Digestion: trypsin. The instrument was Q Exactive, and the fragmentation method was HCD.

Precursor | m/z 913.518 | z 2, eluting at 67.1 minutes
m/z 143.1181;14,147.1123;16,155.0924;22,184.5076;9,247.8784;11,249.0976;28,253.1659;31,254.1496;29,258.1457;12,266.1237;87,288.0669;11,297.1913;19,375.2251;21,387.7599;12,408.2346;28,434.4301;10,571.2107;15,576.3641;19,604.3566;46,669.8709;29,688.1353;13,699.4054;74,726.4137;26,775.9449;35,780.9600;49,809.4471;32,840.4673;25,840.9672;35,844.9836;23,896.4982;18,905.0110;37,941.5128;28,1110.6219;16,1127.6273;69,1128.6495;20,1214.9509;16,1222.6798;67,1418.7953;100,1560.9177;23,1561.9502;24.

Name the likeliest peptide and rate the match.
HQK[Methyl]PVPALNQPGGIVEK
P(correct): 90%

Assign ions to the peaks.
y1 147.1123
y3 375.2251
y7 699.4054
y9 941.5128
y12 1222.6798
y14 1418.7953
y15 1560.9177
y15^2+ 780.9600
y16^2+ 844.9836
b2 266.1237
b3 408.2346
b5 604.3566
b10 1127.6273
b13^2+ 669.8709
b14^2+ 726.4137
b15^2+ 775.9449
b16^2+ 840.4673
y2-18 258.1457
y8-18 809.4471
b2-17 249.0976
b10-17 1110.6219
a5 576.3641
precursor-17^2+ 905.0110
b16^2+ M+1 840.9672

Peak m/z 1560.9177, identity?
m/z: 1560.9177 | Ion: y15 | Description: the last 15 residues (KPVPALNQPGGIVEK), charge 1+

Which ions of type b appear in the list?
b2, b3, b5, b10, b13, b14, b15 and b16.

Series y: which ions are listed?
y1, y3, y7, y9, y12, y14, y15 and y16.